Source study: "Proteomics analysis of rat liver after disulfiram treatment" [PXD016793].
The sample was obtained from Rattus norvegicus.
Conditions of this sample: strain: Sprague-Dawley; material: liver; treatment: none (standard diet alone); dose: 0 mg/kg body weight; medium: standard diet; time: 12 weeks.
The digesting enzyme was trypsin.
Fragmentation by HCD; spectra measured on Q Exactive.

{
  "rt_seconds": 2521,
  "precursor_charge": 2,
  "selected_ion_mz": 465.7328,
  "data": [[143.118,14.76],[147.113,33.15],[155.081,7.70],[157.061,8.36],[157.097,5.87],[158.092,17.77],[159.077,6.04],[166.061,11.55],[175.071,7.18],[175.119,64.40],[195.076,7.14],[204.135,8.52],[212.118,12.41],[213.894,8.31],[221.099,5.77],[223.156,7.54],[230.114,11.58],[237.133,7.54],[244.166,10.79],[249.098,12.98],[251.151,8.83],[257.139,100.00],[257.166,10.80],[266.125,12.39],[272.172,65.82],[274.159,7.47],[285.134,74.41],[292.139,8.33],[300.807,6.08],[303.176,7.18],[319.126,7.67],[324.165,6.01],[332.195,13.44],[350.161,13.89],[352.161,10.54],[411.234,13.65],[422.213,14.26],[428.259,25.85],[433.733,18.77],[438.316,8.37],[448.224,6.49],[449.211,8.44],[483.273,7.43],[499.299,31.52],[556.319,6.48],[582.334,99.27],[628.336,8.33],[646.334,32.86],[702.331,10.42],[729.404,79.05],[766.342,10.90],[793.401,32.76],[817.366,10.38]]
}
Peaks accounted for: y1 (175.119) | y4 (428.259) | y5 (499.299) | y6 (646.334) | y7 (793.401) | b2 (285.134) | y1-NH3 (158.092) | y4-NH3 (411.234) | y6-CH4SO (582.334) | y7-CH4SO (729.404) | a2 (257.139) | precursor-CH4SO^2 (433.733)
Peptide matches:
  HFM(+15.99)APGVR (99%)
Calculated mass: 929.4542 Da
Stretches of unproven order: P5-V7